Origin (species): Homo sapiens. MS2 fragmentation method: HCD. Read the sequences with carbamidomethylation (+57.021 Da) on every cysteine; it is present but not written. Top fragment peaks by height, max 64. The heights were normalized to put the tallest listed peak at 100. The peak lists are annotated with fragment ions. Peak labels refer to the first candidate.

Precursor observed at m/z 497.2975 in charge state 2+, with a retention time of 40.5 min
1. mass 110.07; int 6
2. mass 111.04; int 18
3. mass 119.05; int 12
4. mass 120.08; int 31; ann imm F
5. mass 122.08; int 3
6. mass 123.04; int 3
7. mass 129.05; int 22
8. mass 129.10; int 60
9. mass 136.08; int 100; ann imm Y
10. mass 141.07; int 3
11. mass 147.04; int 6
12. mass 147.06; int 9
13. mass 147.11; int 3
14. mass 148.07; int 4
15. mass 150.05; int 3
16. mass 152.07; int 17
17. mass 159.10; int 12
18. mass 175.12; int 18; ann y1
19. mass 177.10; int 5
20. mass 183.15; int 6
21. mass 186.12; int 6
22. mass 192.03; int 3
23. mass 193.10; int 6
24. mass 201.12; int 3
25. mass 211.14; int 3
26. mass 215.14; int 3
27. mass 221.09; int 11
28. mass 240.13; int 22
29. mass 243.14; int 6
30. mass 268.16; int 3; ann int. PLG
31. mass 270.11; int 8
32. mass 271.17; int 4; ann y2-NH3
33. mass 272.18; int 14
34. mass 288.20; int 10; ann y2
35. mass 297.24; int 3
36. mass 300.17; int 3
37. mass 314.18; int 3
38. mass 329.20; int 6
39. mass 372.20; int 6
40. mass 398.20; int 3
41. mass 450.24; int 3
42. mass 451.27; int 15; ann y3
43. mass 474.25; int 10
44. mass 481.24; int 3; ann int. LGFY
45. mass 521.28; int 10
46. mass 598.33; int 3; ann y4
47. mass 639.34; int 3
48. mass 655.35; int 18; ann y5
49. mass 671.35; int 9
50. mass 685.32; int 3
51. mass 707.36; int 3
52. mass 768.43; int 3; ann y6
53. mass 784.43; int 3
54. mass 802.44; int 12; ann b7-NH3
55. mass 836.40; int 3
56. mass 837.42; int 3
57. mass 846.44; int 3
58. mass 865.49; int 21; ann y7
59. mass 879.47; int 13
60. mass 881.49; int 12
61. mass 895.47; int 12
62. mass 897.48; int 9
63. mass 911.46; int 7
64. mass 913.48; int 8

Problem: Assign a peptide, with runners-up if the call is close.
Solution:
  KPLGFYIR (0.99)

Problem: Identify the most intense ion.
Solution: The peak at m/z 136.08 is assigned to imm Y, which represents the immonium ion of tyrosine.

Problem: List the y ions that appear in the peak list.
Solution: y1, y2, y3, y4, y5, y6 and y7.

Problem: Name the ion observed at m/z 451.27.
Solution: mz=451.27; ion=y3; description=the last 3 residues (YIR), charge 1+

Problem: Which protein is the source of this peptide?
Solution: Partitioning defective 6 homolog beta (PARD6B, Q9BYG5), residues 167 to 174; it is shared, with other genes numbering 1.